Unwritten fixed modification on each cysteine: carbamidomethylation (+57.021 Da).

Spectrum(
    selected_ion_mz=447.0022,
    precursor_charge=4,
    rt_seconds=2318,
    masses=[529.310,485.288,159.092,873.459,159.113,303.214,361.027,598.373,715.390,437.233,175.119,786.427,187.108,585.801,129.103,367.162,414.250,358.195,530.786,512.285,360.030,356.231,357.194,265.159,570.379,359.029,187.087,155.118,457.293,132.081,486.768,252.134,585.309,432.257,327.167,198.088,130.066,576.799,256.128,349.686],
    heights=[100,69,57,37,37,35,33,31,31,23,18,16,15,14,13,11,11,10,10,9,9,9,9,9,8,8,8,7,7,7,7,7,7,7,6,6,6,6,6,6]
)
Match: KWVAIQSVSAWPEKR, very strong
Chemical formula: C83H129N23O21; Calculated mass: 1783.9733 Da; Error: +3.6 ppm; Backbone bonds with an ion: 11 of 14; Protein match: Cytosolic non-specific dipeptidase (CNDP2, Q96KP4); Residues: 24-38; Organism: Homo sapiens; Observed mass: 1783.980 Da; Order not shown by the fragments: K1-V3, Q6-S7
Annotation: y_4 (529.310), b_4 (485.288), W immonium (159.092), y_7 (873.459), SV-CO internal (159.113), y_2 (303.214), b_5 (598.373), y_5 (715.390), y_7 2+ (437.233), y_1 (175.119), y_6 (786.427), SV internal (187.108), y_10-NH3 2+ (585.801), b_3 (414.250), y_5 2+ (358.195), y_4-NH3 (512.285), WVA internal (357.194), y_4 2+ (265.159), a_5 (570.379), a_4 (457.293), y_8 2+ (486.768), y_10-H2O 2+ (585.309), y_3 (432.257), y_5-NH3 2+ (349.686)

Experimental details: The origin of the sample is Homo sapiens. The peptide ions were fragmented by HCD.